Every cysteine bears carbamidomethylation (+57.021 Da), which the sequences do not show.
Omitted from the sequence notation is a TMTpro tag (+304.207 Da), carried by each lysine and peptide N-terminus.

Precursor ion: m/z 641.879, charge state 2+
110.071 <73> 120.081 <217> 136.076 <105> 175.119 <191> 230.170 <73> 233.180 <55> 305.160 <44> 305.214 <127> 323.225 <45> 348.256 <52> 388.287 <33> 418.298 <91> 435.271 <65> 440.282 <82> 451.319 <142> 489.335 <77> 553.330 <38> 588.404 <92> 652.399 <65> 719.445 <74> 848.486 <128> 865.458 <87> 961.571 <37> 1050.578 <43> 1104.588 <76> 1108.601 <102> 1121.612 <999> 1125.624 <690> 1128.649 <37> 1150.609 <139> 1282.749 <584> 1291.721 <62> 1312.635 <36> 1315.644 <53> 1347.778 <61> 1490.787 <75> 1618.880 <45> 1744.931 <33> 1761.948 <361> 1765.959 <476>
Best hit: IAVMELFR (99%)
Calculated mass: 1281.7440 Da | Matched intensity: 31% | Cleavages seen: 7 of 7 | From protein: DNA damage-binding protein 1 (Ddb1, Q9ESW0) | Position in protein: 61-68 | Taxon: Rattus norvegicus | Neutral mass: 1281.743 Da | Order taken from the database: none
Interpreted peaks: immonium F 120.081 | y1 175.119 | y2-17 305.160 | intact tag 305.214 | b1 418.298 | y3 435.271 | b2 489.335 | b3 588.404 | b4 719.445 | b5 848.486 | y7 865.458 | b6 961.571 | parent 1282.749

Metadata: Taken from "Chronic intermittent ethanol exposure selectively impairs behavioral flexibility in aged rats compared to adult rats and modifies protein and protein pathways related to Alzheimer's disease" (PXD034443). organism=Rattus norvegicus. The digesting enzyme was trypsin. Instrument | Q Exactive HF.